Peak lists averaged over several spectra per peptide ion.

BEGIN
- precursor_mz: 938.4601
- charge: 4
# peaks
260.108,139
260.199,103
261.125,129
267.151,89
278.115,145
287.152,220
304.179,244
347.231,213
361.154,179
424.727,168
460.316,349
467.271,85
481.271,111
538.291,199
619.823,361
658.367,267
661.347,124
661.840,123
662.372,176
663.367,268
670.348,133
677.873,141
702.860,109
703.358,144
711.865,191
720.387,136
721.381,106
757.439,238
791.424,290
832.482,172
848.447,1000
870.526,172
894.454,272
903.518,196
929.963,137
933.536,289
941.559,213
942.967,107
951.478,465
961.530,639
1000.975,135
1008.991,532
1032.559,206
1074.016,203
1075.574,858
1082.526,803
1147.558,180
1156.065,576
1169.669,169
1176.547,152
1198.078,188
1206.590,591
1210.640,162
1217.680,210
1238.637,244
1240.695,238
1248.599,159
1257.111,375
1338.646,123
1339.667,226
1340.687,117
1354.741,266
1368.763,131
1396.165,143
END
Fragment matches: b8 (848.447); b10 (1075.574); y20++ (1082.526); b9 (961.530); y22++ (1206.590); y21++ (1156.065); y19++ (1008.991); y18++ (951.478); y23++ (1257.111); b11++ (619.823); y4 (460.316); b7 (791.424); a9 (933.536); y17++ (894.454); b5 (663.367); y13 (1354.741); b2 (304.179); b11 (1238.637); b2-NH3 (287.152); y3 (347.231); y12 (1217.680); y10 (1032.559); y20-NH3++ (1074.016); b10++ (538.291); y9 (903.518); b13-H2O++ (711.865); y22-NH3++ (1198.078); y6 (662.372); y8 (832.482); b8++ (424.727); a11 (1210.640); y23-NH3++ (1248.599); int(NY) (278.115); b6-NH3 (703.358); y13++ (677.873); b6 (720.387); b12++ (670.348); int(PY) (261.125); b12-H2O++ (661.347); b12-NH3++ (661.840); y24++ (1338.646); b9++ (481.271); y18-NH3++ (942.967); b6 13C (721.381); y2 (260.199)
Interpretation: FRPYVGAGINYTTFFDNGFNDHGKEAGLSDLSLK 99%
PTMs: none | Chemical formula: C171H248N44O52 | Theoretical neutral mass: 3749.8114 Da | Bonds covered: 23 of 33 | From protein: Outer membrane protein W (ompW, P0A915)

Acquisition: The sample was sourced from Escherichia coli. Fragmentation mode: HCD.